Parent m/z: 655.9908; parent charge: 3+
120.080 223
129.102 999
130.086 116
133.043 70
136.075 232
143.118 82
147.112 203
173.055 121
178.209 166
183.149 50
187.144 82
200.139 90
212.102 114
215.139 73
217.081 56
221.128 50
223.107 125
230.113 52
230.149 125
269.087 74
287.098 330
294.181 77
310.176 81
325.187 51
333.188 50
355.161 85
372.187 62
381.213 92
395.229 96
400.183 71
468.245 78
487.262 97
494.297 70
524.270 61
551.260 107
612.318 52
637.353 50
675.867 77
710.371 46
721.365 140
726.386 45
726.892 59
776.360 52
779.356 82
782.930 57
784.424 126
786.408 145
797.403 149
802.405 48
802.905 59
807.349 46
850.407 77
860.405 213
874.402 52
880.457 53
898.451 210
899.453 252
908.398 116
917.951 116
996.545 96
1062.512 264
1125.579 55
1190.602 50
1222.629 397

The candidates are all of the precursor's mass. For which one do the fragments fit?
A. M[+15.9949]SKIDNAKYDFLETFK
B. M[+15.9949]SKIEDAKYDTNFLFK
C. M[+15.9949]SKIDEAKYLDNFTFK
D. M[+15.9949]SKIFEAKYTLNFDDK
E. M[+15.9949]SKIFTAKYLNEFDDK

Chosen: A (M[+15.9949]SKIDNAKYDFLETFK).

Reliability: 99%
Labelled peaks:
ion	m/z
immonium F	120.080
y1-18	129.102
y1-17	130.086
immonium Y	136.075
y1	147.112
y2	294.181
y5-18^2	310.176
y3	395.229
y4	524.270
y5	637.353
b7	776.360
y6	784.424
y13^2	802.405
y13^2 isotope	802.905
y7	899.453
y8	1062.512
y9	1190.602